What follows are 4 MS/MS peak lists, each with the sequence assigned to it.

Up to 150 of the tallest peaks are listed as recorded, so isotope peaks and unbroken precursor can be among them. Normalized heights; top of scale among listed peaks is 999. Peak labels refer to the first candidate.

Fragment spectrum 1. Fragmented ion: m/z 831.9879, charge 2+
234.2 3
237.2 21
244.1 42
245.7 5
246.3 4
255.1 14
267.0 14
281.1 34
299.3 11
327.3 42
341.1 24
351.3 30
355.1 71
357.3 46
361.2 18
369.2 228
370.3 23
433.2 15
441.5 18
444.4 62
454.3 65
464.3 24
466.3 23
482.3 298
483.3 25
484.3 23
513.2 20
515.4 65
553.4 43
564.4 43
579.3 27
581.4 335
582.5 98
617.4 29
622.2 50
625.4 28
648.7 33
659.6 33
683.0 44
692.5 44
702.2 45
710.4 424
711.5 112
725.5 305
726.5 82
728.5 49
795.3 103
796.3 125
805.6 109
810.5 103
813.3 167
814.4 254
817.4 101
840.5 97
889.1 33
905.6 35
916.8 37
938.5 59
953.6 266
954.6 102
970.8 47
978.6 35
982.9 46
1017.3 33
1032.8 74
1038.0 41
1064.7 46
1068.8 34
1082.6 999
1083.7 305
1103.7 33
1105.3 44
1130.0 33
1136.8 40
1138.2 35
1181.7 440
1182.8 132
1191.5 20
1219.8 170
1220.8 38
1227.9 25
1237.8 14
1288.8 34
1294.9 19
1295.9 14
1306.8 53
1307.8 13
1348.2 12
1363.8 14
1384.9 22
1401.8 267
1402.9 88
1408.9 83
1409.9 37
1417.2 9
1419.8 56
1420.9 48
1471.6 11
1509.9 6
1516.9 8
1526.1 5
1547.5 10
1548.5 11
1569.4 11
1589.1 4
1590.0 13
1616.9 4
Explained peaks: y2 = 244.1, y3 = 357.3, y4 = 444.4, y5 = 515.4, y7 = 725.5, y8 = 840.5, y9 = 953.6, y10 = 1082.6, y11 = 1181.7, y13 = 1408.9, b3 = 369.2, b4 = 482.3, b5 = 581.4, b6 = 710.4, b8 = 938.5, b11 = 1219.8, b12 = 1306.8, b13 = 1419.8, b14 = 1516.9, y10-H2O = 1064.7, b2-H2O = 237.2, b3-H2O = 351.3, b4-H2O = 464.3, b5-NH3 = 564.4, b6-H2O = 692.5, b7-H2O = 805.6, b12-H2O = 1288.8, b13-H2O = 1401.8, a4 = 454.3, a5 = 553.4, b3+i = 370.3, b4+i = 483.3, b5+i = 582.5, b6+i = 711.5, y7+i = 726.5, y9+i = 954.6, y10+i = 1083.7, y11+i = 1182.8, b11+i = 1220.8, b12+i = 1307.8, b13-H2O+i = 1402.9, y13+i = 1409.9, b13+i = 1420.9
Top hit: [Acetyl]-LVNLVEIDPLASIPK, fairly confident

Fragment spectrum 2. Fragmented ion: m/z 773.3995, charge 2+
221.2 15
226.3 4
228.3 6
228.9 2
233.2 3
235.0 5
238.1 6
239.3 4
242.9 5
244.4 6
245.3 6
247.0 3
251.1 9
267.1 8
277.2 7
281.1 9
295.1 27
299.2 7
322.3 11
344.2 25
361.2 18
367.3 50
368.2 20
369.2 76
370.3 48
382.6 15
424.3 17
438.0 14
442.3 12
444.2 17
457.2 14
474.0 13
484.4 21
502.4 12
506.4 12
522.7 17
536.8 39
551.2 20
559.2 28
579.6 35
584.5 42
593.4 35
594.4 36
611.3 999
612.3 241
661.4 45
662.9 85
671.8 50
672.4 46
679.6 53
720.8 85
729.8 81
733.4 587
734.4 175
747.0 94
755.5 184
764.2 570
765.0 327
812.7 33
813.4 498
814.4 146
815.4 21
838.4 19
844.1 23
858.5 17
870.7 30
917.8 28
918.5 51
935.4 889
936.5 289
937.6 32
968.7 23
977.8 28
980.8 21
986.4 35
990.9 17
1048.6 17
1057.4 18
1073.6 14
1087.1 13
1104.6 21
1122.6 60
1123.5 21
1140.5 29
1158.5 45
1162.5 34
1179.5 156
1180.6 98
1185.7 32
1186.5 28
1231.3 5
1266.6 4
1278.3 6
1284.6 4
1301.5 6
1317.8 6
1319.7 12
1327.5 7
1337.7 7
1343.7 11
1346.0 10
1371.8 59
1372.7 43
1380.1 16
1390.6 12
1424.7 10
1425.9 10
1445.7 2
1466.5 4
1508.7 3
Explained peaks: y4 = 611.3, y6 = 813.4, y9 = 1122.6, y10 = 1179.5, b7 = 733.4, b9 = 935.4, b10²⁺ = 536.8, b11 = 1185.7, b12 = 1371.8, y2-NH3 = 344.2, y9-H2O = 1104.6, y10-NH3 = 1162.5, b9-NH3 = 918.5, prec-H2O²⁺ = 764.2, y4+i = 612.3, b7+i = 734.4, y6+i = 814.4, b9+i = 936.5, y9+i = 1123.5, y10+i = 1180.6, b11+i = 1186.5, b12+i = 1372.7
Top hit: PIRGPPDSDHIWR, confident

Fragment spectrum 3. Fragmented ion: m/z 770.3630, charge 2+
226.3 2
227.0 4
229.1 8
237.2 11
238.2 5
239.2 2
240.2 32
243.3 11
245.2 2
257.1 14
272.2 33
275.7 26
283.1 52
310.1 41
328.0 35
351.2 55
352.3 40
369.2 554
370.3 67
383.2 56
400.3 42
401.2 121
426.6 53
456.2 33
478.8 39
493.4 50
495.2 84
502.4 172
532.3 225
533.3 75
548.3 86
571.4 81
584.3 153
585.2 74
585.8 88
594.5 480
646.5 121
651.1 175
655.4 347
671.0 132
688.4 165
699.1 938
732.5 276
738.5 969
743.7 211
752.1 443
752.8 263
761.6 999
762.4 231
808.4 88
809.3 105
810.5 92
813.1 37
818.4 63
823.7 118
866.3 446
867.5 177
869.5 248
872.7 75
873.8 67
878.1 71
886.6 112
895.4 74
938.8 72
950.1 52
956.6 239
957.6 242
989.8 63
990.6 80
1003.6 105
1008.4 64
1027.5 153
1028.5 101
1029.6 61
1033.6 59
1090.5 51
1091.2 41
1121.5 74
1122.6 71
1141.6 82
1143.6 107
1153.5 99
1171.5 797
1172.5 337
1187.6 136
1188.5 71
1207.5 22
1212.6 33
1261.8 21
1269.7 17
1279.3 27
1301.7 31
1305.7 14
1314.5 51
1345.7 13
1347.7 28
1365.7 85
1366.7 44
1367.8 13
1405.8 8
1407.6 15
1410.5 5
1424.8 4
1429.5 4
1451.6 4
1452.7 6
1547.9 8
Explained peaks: y2 = 272.2, y3 = 369.2, y4 = 532.3, y6 = 732.5, y7 = 869.5, y8 = 956.6, y8²⁺ = 478.8, y9 = 1027.5, y10 = 1141.6, y10²⁺ = 571.4, y11 = 1212.6, y12²⁺ = 655.4, y13²⁺ = 699.1, b6 = 584.3, b8 = 808.4, b9 = 895.4, b10 = 1008.4, b11 = 1171.5, b13 = 1365.7, y3-H2O = 351.2, y12-H2O²⁺ = 646.5, b3-H2O = 310.1, b5-H2O = 495.2, b11-H2O = 1153.5, b13-H2O = 1347.7, prec-H2O²⁺ = 761.6, y3+i = 370.3, y4+i = 533.3, b6+i = 585.2, y9+i = 1028.5, b11+i = 1172.5, b13+i = 1366.7
Top hit: [Formyl]-DSPANASHSLYPPR, fairly confident

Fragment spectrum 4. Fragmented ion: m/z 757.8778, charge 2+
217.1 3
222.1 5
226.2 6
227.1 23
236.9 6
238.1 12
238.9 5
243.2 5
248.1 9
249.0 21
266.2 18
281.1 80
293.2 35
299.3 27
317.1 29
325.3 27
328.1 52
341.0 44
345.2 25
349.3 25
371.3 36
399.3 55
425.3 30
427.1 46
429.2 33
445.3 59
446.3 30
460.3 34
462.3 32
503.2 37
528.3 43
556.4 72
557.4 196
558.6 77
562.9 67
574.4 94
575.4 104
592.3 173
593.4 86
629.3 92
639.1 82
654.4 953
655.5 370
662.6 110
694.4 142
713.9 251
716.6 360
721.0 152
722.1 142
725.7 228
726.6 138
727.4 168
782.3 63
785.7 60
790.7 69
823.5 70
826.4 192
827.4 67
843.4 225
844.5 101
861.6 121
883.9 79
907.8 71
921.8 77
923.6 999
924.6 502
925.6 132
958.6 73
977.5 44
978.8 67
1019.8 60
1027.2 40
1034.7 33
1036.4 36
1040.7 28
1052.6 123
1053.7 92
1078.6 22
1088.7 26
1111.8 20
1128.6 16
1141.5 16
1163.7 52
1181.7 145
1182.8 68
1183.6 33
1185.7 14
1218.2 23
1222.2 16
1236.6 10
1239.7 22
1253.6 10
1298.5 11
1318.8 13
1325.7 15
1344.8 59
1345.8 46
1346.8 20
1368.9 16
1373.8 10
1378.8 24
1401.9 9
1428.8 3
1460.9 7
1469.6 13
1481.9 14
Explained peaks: y4 = 460.3, y5 = 557.4, y6 = 654.4, y7 = 725.7, y8 = 826.4, y9 = 923.6, y9²⁺ = 462.3, y10 = 1052.6, y11 = 1181.7, y12 = 1344.8, b4 = 592.3, b7 = 861.6, b8 = 958.6, b11 = 1239.7, y10-H2O = 1034.7, y11-H2O = 1163.7, b2-NH3 = 317.1, b3-H2O = 445.3, b4-H2O = 574.4, b4-NH3 = 575.4, b7-H2O = 843.4, y5+i = 558.6, b4+i = 593.4, y6+i = 655.5, y7+i = 726.6, y8+i = 827.4, y9+i = 924.6, y10+i = 1053.7, y11+i = 1182.8, y12+i = 1345.8
Top hit: [Acetyl]-KYEEPTAPPPSTR, fairly confident

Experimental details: The biological material was derived from Arabidopsis thaliana. The protease used was trypsin. Spectra from LTQ Orbitrap Velos. Low-resolution MS/MS; allow 0.5 m/z on fragment masses.